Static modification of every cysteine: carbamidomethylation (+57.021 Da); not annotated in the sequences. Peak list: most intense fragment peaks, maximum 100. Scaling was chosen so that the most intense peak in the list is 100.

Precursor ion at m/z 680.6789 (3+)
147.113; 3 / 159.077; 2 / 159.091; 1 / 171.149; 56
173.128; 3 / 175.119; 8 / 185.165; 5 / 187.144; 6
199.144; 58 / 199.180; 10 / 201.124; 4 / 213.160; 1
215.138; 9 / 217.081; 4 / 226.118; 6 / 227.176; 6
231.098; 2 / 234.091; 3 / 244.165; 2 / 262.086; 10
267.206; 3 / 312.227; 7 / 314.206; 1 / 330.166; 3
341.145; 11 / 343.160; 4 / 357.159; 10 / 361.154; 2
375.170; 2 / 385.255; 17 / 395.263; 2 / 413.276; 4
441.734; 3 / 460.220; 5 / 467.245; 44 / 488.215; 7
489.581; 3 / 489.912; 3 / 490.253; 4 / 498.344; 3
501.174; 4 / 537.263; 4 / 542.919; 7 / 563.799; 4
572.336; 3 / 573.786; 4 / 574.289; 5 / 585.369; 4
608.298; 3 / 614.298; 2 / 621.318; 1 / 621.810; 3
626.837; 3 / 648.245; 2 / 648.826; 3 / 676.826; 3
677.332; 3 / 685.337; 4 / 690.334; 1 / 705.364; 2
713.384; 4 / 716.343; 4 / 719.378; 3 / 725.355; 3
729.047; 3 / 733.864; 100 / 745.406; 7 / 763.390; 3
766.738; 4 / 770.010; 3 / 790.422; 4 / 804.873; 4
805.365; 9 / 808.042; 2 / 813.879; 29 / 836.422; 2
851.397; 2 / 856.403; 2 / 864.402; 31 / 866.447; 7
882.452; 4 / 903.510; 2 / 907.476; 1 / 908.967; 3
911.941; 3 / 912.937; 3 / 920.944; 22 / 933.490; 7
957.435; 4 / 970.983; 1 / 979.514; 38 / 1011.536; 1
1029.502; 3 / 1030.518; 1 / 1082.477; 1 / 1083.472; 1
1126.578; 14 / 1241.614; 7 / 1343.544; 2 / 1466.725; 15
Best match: VVITCPQDFPHCSIPLR picked at isotope +1, 0.90
PTMs: only the fixed ones | Protein match: Mediator of DNA damage checkpoint protein 1 (MDC1, Q14676) | Measured neutral mass: 2039.015 Da (M+1 peak)
Interpreted peaks: 171.15: a2 | 173.13: int(SI-CO) | 175.12: y1 | 185.17: int(VI-CO) | 187.14: int(IT-CO) | 199.14: b2 | 201.12: int(SI) | 213.16: int(VI) | 215.14: int(IT) | 226.12: int(PQ) | 234.09: int(TC-CO) | 262.09: int(TC) | 312.23: b3 | 314.21: int(VIT) | 341.15: int(PQD) | 357.16: int(ITC-H2O) | 361.15: int(CSI) | 375.17: int(ITC) | 385.26: y3 | 395.26: b4-H2O | 413.28: b4 | 441.73: y7^2 | 488.22: int(PQDF) | 498.34: y4 | 501.17: int(CPQD) | 563.80: y9^2 | 585.37: y5 | 614.30: y15^3 | 676.83: y11-NH3^2 | 677.33: y11-NH3^2 M+1 | 685.34: y11^2 | 725.36: y12-NH3^2 | 733.86: y12^2 | 745.41: y6 | 804.87: y13-H2O^2 | 805.37: y13-NH3^2 | 813.88: y13^2 | 864.40: y14^2 | 911.94: y15-H2O^2 | 920.94: y15^2 | 979.51: y8 | 1126.58: y9 | 1241.61: y10 | 1466.73: y12

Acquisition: Derived from Homo sapiens. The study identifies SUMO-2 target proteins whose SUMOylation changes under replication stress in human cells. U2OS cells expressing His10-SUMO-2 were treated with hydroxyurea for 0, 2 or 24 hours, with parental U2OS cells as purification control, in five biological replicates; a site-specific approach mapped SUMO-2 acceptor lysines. The sample: strain: U2OS; treatment: hydroxyurea; time: 2 h; extract: His10-SUMO-2 conjugate purification (denaturing). Digestion of the proteins employed trypsin. Fragmentation type: HCD.